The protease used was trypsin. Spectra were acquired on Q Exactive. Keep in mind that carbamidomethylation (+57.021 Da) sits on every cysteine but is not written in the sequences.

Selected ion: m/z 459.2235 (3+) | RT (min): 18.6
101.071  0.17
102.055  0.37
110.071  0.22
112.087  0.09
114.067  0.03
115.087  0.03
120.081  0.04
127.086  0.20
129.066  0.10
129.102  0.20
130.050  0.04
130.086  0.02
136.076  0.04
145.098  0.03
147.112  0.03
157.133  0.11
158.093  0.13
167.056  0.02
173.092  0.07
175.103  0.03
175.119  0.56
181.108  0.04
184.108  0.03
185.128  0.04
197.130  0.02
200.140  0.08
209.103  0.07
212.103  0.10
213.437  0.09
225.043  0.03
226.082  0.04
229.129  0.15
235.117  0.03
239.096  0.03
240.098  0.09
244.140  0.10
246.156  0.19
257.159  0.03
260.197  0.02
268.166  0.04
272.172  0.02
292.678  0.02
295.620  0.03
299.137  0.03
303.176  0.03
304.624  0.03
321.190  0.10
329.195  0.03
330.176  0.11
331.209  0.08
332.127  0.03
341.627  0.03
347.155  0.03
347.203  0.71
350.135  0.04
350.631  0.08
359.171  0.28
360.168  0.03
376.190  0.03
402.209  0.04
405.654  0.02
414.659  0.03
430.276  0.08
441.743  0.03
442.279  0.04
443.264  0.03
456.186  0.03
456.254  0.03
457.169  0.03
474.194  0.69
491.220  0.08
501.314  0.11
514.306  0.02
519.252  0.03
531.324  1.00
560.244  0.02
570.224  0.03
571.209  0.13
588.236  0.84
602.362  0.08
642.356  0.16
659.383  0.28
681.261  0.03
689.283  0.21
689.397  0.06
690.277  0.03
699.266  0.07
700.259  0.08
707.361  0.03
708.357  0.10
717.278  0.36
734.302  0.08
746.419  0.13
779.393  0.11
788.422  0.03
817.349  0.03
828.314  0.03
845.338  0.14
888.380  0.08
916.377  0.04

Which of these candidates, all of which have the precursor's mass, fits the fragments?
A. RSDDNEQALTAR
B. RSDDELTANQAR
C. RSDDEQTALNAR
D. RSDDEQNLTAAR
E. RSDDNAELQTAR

Answer: A, RSDDNEQALTAR. Matched b and y ions per candidate: 13 for A, 5 for B, 5 for C, 7 for D and 8 for E.

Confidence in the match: almost certain
Fragment annotation:
- y1, 175.119
- y2, 246.156
- y3, 347.203
- y5, 531.324
- y6, 659.383
- y7, 788.422
- b2, 244.140
- b3, 359.171
- b4, 474.194
- b5, 588.236
- b6, 717.278
- b7, 845.338
- b8, 916.377
- y1-17, 158.093
- y2-17, 229.129
- y3-18, 329.195
- y3-17, 330.176
- y4-18, 442.279
- y4-17, 443.264
- y5-18(2+), 257.159
- y6-17, 642.356
- y6-18(2+), 321.190
- b4-18, 456.186
- b4-17, 457.169
- b5-18, 570.224
- b5-17, 571.209
- b6-18, 699.266
- b6-17, 700.259
- b6-18(2+), 350.135
- b6-17(2+), 350.631
- b7-17, 828.314
- b7-17(2+), 414.659
- a5, 560.244
- a6, 689.283
- a8, 888.380
- int TA-28, 145.098
- int AL-28, 157.133
- int TA, 173.092
- int AL, 185.128
- imm Q, 101.071
- imm E, 102.055
- imm R-17, 112.087